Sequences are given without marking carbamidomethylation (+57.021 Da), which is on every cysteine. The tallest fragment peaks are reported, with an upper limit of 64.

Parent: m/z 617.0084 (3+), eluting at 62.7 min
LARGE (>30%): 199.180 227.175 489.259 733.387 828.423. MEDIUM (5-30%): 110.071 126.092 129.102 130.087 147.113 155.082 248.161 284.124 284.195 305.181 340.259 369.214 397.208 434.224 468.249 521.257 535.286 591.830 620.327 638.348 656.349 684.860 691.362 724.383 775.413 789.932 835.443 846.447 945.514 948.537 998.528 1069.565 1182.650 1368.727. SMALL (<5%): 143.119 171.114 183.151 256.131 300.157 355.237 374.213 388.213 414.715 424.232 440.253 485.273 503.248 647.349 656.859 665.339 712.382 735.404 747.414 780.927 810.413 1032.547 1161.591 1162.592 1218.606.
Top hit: LLLPGELAK(+86.00)HAVSEGTK
Est. probability: 0.99
Also possible: none
Mods: malonylation on K9
Molecular formula: C82H137N21O27
Error: +2.2 ppm
Matched intensity: 52%
Measured neutral mass: 1848.003 Da
Order taken from the database: P4-K9
Annotated peaks:
mz,ion
110.071,imm. H
129.102,y1-18
130.087,y1-17
143.119,int AV-28
147.113,y1
155.082,int PG
171.114,int AV
199.180,a2
227.175,b2
248.161,y2
284.124,int PGE
300.157,int GEL
305.181,y3
340.259,b3
397.208,int LPGE
414.715,y8^2
434.224,y4
468.249,int PGELA
503.248,y5-18
521.257,y5
620.327,y6
691.362,y7
810.413,y8-18
828.423,y8

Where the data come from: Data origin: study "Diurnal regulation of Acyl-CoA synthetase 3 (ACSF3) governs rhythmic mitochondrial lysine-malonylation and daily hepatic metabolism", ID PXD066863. The sample was obtained from Mus musculus. Sample details: material: liver; genotype: Acsf3 knockdown (sh-Acsf3); time: 21 hour; extract: anti-malonyl-lysine antibody enrichment; spike-in: heavy SILAC liver reference mix. Proteins were cut into peptides with trypsin. Fragmentation by HCD; spectra measured on Orbitrap Exploris 480.